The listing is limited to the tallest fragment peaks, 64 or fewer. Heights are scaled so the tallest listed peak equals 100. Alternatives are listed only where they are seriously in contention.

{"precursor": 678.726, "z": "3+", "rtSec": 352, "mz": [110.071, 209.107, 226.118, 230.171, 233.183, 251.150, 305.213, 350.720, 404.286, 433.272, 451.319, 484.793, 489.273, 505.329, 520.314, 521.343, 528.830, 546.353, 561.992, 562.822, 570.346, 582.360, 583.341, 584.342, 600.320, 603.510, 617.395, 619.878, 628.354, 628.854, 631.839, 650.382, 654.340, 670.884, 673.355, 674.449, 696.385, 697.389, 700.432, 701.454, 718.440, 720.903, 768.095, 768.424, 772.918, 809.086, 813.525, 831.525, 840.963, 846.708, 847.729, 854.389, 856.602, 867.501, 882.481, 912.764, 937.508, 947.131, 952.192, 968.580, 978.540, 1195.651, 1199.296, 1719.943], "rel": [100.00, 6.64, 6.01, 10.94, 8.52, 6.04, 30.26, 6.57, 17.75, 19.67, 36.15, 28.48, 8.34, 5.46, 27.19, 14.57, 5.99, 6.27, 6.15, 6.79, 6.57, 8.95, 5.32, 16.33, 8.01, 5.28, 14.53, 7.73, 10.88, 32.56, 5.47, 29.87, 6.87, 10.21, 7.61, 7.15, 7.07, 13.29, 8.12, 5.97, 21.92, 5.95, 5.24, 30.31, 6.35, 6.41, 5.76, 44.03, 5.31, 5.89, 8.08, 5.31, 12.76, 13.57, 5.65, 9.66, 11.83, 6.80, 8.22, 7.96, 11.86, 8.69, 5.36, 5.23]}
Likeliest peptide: (tmtpro)-QIATLHAQVADMK(tmtpro) (confidence 99%)
PTMs: a TMTpro tag on the N-terminus and a TMTpro tag on K13; Chemical formula: C77[13C]14H154N20[15N]4O25S; Monoisotopic mass: 2033.1589 Da; Explained intensity: 51%; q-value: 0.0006; Protein match: Myosin-9 (MYH9, P35579); Position in protein: 1358-1370; Protein's organism: Homo sapiens; Observed mass: 2033.156 Da
Assignments: Imm-H 110.071, internal LH 251.150, cleaved tag 305.213, b1 433.272, y1 451.319, b6^2 484.793, y6-H2O^2 489.273, b7^2 520.314, b2 546.353, y2 582.360, b8^2 584.342, b3 617.395, y3 697.389, b4-H2O 700.432, b4 718.440, y4 768.424, b5 831.525, b6 968.580

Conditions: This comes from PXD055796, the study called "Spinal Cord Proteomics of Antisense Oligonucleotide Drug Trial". Taxonomy: Homo sapiens. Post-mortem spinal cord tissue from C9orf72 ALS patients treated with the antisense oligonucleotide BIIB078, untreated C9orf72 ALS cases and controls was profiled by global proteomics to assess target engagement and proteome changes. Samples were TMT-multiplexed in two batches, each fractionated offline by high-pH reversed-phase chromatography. Experimental condition: run type: fraction series; material: spinal cord tissue; extract: high-pH reversed-phase peptide fraction; fraction: 06. Proteins were cut into peptides with trypsin. For these measurements the instrument was Orbitrap Astral and fragmentation was done by HCD.